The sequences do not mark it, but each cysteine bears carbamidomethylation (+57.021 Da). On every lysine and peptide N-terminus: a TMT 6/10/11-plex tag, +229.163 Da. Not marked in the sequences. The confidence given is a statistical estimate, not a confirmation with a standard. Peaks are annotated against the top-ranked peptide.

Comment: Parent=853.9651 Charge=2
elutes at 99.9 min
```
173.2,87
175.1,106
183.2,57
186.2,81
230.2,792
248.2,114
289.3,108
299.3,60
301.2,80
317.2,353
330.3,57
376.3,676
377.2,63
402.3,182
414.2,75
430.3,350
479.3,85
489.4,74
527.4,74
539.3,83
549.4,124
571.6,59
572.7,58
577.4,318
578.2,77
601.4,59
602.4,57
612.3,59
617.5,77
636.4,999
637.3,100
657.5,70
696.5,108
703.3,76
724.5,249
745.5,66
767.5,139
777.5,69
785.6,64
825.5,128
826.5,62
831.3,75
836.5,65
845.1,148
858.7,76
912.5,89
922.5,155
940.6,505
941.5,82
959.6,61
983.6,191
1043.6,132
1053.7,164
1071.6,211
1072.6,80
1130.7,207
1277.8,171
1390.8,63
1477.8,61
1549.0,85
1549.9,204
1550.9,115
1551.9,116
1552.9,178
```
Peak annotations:
a1	289.3
b1	317.2
y1	376.3
y1 13C	377.2
a2	402.3
b2	430.3
y2	539.3
a3	549.4
b3	577.4
b3 13C	578.2
y3	636.4
y3 13C	637.3
a4	696.5
b4	724.5
y4	767.5
a5	825.5
y5-H2O	836.5
precursor-H2O++	845.1
b6-H2O	922.5
b6	940.6
b6 13C	941.5
y6	983.6
b7-H2O	1053.7
b7	1071.6
b7 13C	1072.6
y7	1130.7
y8	1277.8
y9	1390.8
Possible sequences:
1. SIFFESMPYK: 99%
Modifications: only the fixed ones; Intensity explained: 62%; Bond coverage: 8 of 9; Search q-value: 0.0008; Measured neutral mass: 1705.916 Da

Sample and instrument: Sample: Homo sapiens. Proteins were proteolysed with trypsin. Tandem mass spectra were obtained on Orbitrap Fusion by means of HCD fragmentation. Fragment m/z values are accurate only to about 0.5.